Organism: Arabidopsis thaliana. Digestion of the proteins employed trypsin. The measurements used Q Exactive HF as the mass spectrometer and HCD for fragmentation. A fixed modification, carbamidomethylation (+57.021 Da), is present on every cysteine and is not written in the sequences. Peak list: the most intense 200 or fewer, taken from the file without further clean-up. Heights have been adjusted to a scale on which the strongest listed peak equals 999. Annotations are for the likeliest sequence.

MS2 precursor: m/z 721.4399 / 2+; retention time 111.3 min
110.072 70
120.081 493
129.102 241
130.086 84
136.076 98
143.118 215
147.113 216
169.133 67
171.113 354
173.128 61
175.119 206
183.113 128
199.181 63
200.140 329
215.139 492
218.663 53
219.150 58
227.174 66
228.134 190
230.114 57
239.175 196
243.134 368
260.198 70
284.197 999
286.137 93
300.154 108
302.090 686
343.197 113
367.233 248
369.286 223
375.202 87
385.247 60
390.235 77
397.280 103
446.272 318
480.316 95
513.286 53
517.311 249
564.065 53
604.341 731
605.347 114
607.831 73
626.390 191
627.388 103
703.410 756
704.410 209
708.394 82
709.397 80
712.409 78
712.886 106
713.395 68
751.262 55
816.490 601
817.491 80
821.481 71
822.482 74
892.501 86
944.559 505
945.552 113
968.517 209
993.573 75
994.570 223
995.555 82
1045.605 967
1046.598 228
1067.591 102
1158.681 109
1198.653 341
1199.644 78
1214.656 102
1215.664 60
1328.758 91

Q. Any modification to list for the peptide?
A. None to report.

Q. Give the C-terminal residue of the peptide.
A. R (arginine).

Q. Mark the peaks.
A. y1 at 175.12, y4 at 446.27, y5 at 517.31, y6 at 604.34, y7 at 703.41, y8 at 816.49, y9 at 944.56, y10 at 1045.61, y11 at 1158.68, b2 at 171.11, b3 at 284.20, b4 at 397.28, b6 at 626.39, b5-H2O at 480.32, a2 at 143.12, a4 at 369.29, int(LL-CO) at 199.18, int(LT) at 215.14, int(LL) at 227.17, int(TQ) at 230.11, int(LTQ) at 343.20, int(GLLT) at 385.25, y6 isotope at 605.35, b6 isotope at 627.39, y7 isotope at 704.41, y8 isotope at 817.49

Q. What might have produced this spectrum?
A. IGLLTQLVSAGLTR
Reliability: 0.99
Other contenders: nothing close

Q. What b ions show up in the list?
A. b2, b3, b4 and b6.

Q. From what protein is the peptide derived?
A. Aspartic proteinase Asp1 (At1g44130, A0A654EL64), residues 189 to 202 (other genes whose proteins hold it: 3).

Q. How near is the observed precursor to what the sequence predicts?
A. The error is -0.8 ppm relative to the theoretical m/z of 721.4405.